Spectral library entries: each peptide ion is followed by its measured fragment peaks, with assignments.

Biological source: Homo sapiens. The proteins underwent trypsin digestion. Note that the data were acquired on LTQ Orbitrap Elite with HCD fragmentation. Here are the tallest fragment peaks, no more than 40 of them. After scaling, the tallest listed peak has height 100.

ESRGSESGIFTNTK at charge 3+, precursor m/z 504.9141
120.080 ... 45.63 [imm F]
129.102 ... 5.75 [y1-H2O]
130.050 ... 3.67
143.117 ... 13.16
147.113 ... 5.02 [y1]
199.071 ... 3.55 [b2-H2O]
216.097 ... 7.03 [internal TN]
221.128 ... 4.70 [internal FT-CO]
248.161 ... 14.09 [y2]
249.122 ... 5.21 [internal FT]
305.664 ... 6.21 [y5++]
317.145 ... 3.55 [internal TNT]
344.193 ... 3.67 [y3-H2O]
345.172 ... 5.86 [y3-NH3]
349.146 ... 4.32
362.204 ... 18.91 [y3]
445.235 ... 3.66 [y4-H2O]
446.219 ... 4.21 [y4-NH3]
463.250 ... 40.92 [y4]
489.239 ... 5.34 [a5]
499.226 ... 16.09 [b5-H2O]
517.233 ... 6.98 [b5]
592.306 ... 14.21 [y5-H2O]
610.319 ... 100.00 [y5]
618.280 ... 7.39 [a6]
628.269 ... 10.74 [b6-H2O]
646.277 ... 21.81 [b6]
723.400 ... 6.16 [y6]
733.312 ... 7.61 [b7]
744.324 ... 5.75
754.307 ... 4.93
762.336 ... 18.95 [a8]
772.321 ... 26.00 [b8-H2O]
780.417 ... 12.29 [y7]
790.331 ... 89.40 [b8]
857.408 ... 4.35
867.439 ... 4.10
875.416 ... 15.05 [a9]
885.404 ... 3.71 [b9-H2O]
903.416 ... 10.24 [b9]
Confidence: very high

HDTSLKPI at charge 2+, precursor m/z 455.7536
129.102 ... 37.06
136.076 ... 9.59
157.134 ... 5.52
161.092 ... 2.30
175.118 ... 4.31
181.109 ... 4.64
183.149 ... 6.84
225.098 ... 10.04 [a2]
229.155 ... 100.00 [y2]
242.185 ... 2.96 [internal LK]
253.093 ... 33.30 [b2]
268.093 ... 2.46
284.161 ... 2.32
286.103 ... 6.10 [internal DTS-H2O]
292.104 ... 4.76
304.113 ... 2.81 [internal DTS]
354.140 ... 8.70 [b3]
357.248 ... 2.65 [y3]
390.206 ... 12.20 [b7++]
399.194 ... 2.91
405.151 ... 2.64
423.161 ... 11.76 [b4-H2O]
433.222 ... 3.14
441.173 ... 13.55 [b4]
444.279 ... 3.66
447.248 ... 2.70
508.253 ... 5.75
518.235 ... 2.98
526.262 ... 12.29 [a5]
536.246 ... 16.54 [b5-H2O]
554.256 ... 15.37 [b5]
561.260 ... 2.31
562.267 ... 2.66
585.374 ... 9.25
621.301 ... 5.42
642.352 ... 3.14
664.337 ... 3.12 [b6-H2O]
682.352 ... 11.87 [b6]
686.419 ... 6.56
725.329 ... 7.30
Confidence: very high

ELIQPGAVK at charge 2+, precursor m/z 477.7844
120.081 ... 7.29
129.102 ... 16.61 [y1-H2O]
130.085 ... 8.04 [y1-NH3]
131.118 ... 5.14
136.076 ... 7.22
147.113 ... 16.91 [y1]
157.133 ... 6.35
159.091 ... 7.31
170.060 ... 4.93
175.118 ... 9.42
185.164 ... 5.93
187.107 ... 25.54
197.128 ... 15.53
199.180 ... 4.67
215.139 ... 49.32 [a2]
217.081 ... 5.02
225.098 ... 12.67
225.124 ... 7.56 [b2-H2O]
226.119 ... 16.00 [internal QP]
242.150 ... 12.73 [internal IQ]
243.133 ... 14.89 [b2]
246.180 ... 8.64 [y2]
294.182 ... 7.42
297.193 ... 12.73
309.155 ... 4.62
312.155 ... 17.03
325.187 ... 15.98 [internal PGAV]
337.151 ... 10.37
338.180 ... 4.90
374.241 ... 9.53 [y4]
469.165 ... 6.26
471.292 ... 100.00 [y5]
521.305 ... 5.45
580.309 ... 6.49
581.337 ... 16.83 [b5]
582.325 ... 37.30 [y6-NH3]
583.320 ... 5.86
599.352 ... 9.89 [y6]
683.263 ... 10.28
712.436 ... 17.81 [y7]
Confidence: very high

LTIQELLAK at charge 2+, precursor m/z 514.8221
120.081 ... 9.67
125.107 ... 9.09
129.102 ... 12.57 [y1-H2O]
130.086 ... 8.04 [y1-NH3]
131.118 ... 5.69
136.076 ... 6.16
142.122 ... 27.98
143.081 ... 6.35
147.112 ... 17.88 [y1]
152.107 ... 12.26
169.133 ... 9.99
187.144 ... 100.00 [a2]
197.128 ... 22.88 [b2-H2O]
215.139 ... 53.17 [b2]
218.149 ... 23.45 [y2]
242.150 ... 13.02 [internal IQ]
247.074 ... 7.07
258.109 ... 13.73 [internal QE]
272.123 ... 8.16
310.210 ... 13.55 [b3-H2O]
331.233 ... 25.56 [y3]
354.166 ... 7.56
371.192 ... 36.23 [internal IQE]
407.753 ... 6.32 [y7++]
444.316 ... 22.28 [y4]
467.251 ... 8.97
472.241 ... 8.59 [internal TIQE]
484.277 ... 21.83 [internal IQEL]
555.322 ... 7.72
556.251 ... 8.07
573.359 ... 35.94 [y5]
585.324 ... 9.17 [b5]
669.332 ... 10.83
680.394 ... 7.35 [b6-H2O]
683.409 ... 9.90 [y6-H2O]
684.393 ... 31.67 [y6-NH3]
701.418 ... 79.30 [y6]
814.502 ... 82.42 [y7]
915.551 ... 46.17 [y8]
925.534 ... 8.42
Confidence: very high

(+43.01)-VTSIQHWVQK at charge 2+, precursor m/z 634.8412
120.080 ... 44.75
129.103 ... 55.94 [y1-H2O]
130.086 ... 31.52 [y1-NH3]
136.075 ... 100.00
143.080 ... 55.45 [b1]
147.112 ... 47.09 [y1]
159.091 ... 40.68 [imm W]
165.054 ... 18.12
173.127 ... 48.65 [internal SI-CO]
175.117 ... 40.47
182.081 ... 61.48
193.096 ... 22.97
201.123 ... 43.98 [internal SI]
226.117 ... 27.34 [b2-H2O]
239.103 ... 64.59
244.128 ... 19.11 [b2]
249.157 ... 28.14
258.143 ... 32.85 [y2-NH3]
275.171 ... 27.30 [y2]
295.141 ... 23.71
313.149 ... 43.65 [b3-H2O]
433.210 ... 21.37
434.214 ... 37.44
512.301 ... 40.27
513.280 ... 30.25 [y8++]
560.316 ... 39.80 [y4]
563.803 ... 65.61 [y9++]
697.381 ... 57.58 [y5]
709.359 ... 19.94 [b6]
753.369 ... 18.63
791.388 ... 18.90
801.274 ... 18.71
807.417 ... 20.47
808.406 ... 34.59 [y6-NH3]
819.296 ... 35.68
825.430 ... 45.82 [y6]
852.427 ... 24.06
879.443 ... 18.73
1025.551 ... 33.69 [y8]
1126.594 ... 30.12 [y9]
Confidence: high